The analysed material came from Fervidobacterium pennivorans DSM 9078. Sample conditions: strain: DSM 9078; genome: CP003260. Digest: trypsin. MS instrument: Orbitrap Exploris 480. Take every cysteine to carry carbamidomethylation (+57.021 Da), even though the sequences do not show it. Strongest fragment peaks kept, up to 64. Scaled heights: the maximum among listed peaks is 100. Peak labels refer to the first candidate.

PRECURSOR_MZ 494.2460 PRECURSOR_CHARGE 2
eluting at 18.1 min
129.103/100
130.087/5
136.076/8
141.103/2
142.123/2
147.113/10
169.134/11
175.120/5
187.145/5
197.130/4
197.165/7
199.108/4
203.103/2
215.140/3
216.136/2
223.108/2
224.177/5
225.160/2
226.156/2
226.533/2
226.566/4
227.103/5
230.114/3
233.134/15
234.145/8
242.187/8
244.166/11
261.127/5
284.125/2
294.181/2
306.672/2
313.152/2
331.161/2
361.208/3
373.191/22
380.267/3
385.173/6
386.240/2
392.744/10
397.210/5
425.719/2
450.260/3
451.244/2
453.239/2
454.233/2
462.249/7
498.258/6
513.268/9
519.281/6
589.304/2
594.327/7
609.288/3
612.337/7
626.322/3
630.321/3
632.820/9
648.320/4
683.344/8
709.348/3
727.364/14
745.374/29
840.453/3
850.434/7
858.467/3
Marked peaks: [(147.113, "y1 +K"), (234.145, "y2 +S"), (397.210, "y3 +Y"), (498.258, "y4 +T"), (626.322, "y5 +Q"), (727.364, "y6 +T"), (840.453, "y7 +L"), (261.127, "b2 +M[Oxidation]L"), (129.103, "y1-H2O"), (130.087, "y1-NH3"), (216.136, "y2-H2O"), (609.288, "y5-NH3"), (709.348, "y6-H2O"), (197.130, "b2-CH4SO"), (233.134, "a2"), (462.249, "precursor-CH4SO(2+)"), (313.152, "internal TQT-H2O"), (331.161, "internal TQT"), (136.076, "imm. Y")]
Candidate peptides:
1) M[Oxidation]LTQTYSK (confidence 0.99)
Theoretical neutral mass: 986.4743 Da; Precursor error: +3.2 ppm; Intensity explained: 46%; Precursor neutral mass: 986.477 Da